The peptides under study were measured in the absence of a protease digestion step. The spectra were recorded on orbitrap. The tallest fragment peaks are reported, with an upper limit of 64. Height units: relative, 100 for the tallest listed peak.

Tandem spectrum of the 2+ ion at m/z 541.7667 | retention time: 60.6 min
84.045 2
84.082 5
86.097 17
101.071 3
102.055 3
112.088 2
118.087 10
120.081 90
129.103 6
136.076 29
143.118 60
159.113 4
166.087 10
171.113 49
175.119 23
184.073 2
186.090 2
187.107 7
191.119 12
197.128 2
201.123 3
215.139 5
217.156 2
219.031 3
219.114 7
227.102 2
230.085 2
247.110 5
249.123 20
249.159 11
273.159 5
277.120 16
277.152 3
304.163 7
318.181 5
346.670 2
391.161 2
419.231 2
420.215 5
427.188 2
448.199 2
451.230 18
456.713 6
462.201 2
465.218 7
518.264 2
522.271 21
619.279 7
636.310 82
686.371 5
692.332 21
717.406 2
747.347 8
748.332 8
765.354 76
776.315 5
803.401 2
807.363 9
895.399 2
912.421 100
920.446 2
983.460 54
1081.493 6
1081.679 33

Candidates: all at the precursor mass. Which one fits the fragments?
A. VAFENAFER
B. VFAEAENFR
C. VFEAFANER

Selected: A, VAFENAFER. Matched b and y ions stand at 11 for A, 6 for B and 4 for C.

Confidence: high
Matched peaks:
imm. E-H2O 84.045
imm. E 102.055
imm. R-NH3 112.088
imm. F 120.081
a2 143.118
b2 171.113
y1 175.119
internal-NA 186.090
internal-AF-CO 191.119
internal-AF 219.114
internal-FE-CO 249.123
internal-FE 277.120
y2 304.163
b3 318.181
internal-FEN 391.161
y7-NH3²⁺ 448.199
y3 451.230
y7²⁺ 456.713
internal-AFEN 462.201
y4 522.271
y5-NH3 619.279
y5 636.310
y6-H2O 747.347
y6-NH3 748.332
y6 765.354
y7-NH3 895.399
y7 912.421
y8 983.460